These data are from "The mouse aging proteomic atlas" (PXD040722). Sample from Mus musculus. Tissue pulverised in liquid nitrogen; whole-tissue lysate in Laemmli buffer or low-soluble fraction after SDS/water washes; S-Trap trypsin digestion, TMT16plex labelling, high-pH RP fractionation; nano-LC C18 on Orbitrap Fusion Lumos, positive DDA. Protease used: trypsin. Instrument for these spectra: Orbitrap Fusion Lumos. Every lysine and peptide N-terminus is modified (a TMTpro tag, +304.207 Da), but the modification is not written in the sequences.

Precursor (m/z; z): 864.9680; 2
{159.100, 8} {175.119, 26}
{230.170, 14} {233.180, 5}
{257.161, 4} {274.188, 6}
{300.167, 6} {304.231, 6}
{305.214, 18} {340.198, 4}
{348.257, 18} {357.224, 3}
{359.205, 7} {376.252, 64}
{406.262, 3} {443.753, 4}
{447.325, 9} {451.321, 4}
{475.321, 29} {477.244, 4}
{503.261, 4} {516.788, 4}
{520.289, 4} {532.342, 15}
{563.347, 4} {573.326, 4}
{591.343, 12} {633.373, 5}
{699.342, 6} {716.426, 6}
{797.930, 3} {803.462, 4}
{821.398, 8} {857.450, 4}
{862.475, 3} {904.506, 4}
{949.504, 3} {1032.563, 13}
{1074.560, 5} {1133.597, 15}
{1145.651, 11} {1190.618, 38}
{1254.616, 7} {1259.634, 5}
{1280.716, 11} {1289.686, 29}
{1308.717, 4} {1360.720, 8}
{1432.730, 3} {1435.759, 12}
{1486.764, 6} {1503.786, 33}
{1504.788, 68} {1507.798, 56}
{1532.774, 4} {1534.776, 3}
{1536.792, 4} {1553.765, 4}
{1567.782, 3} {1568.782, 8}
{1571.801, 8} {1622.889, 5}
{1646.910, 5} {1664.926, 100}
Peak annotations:
175.119,y1 +R
274.188,y2 +V
1254.616,y11
376.252,b1 +A
475.321,b2 +V
532.342,b3 +G
716.426,b5 +PS
803.462,b6 +S
904.506,b7 +T
1032.563,b8 +Q
1145.651,b9 +L
1308.717,b10 +Y
257.161,y2-NH3
357.224,y3-CH4SO
520.289,y4-CH4SO
633.373,y5-CH4SO
862.475,y7-CH4SO
949.504,y8-CH4SO
1133.597,y10-CH4SO
1190.618,y11-CH4SO
1289.686,y12-CH4SO
1536.792,b12-H2O
348.257,a1
447.325,a2
1280.716,a10
305.214,tag ion
First choice: AVGPSSTQLYM(ox)VR
Chance of being right: 99%
Other candidates: none
Mods: oxidation on M11; Elemental formula: C69[13C]7H126N18[15N]2O23S; Calculated mass: 1727.9201 Da; Explained intensity: 44%; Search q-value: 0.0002; Observed mass: 1727.921 Da